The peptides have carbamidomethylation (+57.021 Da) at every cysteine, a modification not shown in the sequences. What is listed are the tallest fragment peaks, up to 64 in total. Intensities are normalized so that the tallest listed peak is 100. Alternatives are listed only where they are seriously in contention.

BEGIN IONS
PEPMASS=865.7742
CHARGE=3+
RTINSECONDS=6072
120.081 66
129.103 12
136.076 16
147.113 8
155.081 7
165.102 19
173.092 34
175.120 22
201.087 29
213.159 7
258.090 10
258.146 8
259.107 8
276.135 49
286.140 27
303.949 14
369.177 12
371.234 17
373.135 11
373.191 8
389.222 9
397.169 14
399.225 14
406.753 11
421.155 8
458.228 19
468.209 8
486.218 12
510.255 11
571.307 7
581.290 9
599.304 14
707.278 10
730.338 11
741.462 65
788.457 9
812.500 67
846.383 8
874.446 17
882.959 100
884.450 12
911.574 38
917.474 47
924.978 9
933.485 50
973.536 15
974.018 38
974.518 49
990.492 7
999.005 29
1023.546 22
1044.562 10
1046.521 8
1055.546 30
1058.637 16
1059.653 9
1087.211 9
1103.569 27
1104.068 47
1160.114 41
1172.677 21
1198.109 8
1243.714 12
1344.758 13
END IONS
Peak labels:
y1 +R	175.120
y6	741.462
y6^2	371.234
y7 +A	812.500
y7^2	406.753
y8 +V	911.574
y9 +F	1058.637
y10 +N	1172.677
y11 +A	1243.714
y12 +T	1344.758
y15^2 +PCY	882.959
y16^2 +T	933.485
y17^2 +M	999.005
y18^2 +L	1055.546
y21^2 +N(deam)GL	1198.109
b2 +AE	201.087
b4 +N(deam)G	373.135
b5 +L	486.218
b6 +L	599.304
b7 +M	730.338
y15-NH3^2	874.446
y16-NH3^2	924.978
y17-NH3^2	990.492
y19-NH3^2	1103.569
b5-H2O	468.209
b6-H2O	581.290
a2	173.092
a5	458.228
a6	571.307
int(VL)	213.159
int(PC)	258.090
int(N(deam)GL)	286.140
int(N(deam)GLL)	399.225
int(PCY)	421.155
int(PCYTAN)	707.278
imm F	120.081
imm Y	136.076
y19-NH3^2 iso1	1104.068
Top candidate: AEN(deam)GLLMTPCYTANFVAPEVLKR (98%)
Molecular formula: C115H183N29O35S2
Precursor mass error: +5.2 ppm
Intensity explained: 67%
Order not shown by the fragments: A1-E2, N3-G4, P9-Y11, P18-K22

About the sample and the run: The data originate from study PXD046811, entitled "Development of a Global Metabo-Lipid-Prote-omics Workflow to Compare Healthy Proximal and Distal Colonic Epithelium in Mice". Taxon: Mus musculus. MTBE/MeOH/NH4Cl extraction; protein pellet lysed in urea, reduced, alkylated, trypsin digested, C18 desalted; nanoLC Q Exactive HF-X, DDA, positive mode. Sample conditions: genotype: wild type; health: healthy. Digestion of the proteins employed trypsin. Fragment spectra were generated by HCD and measured on Q Exactive HF-X.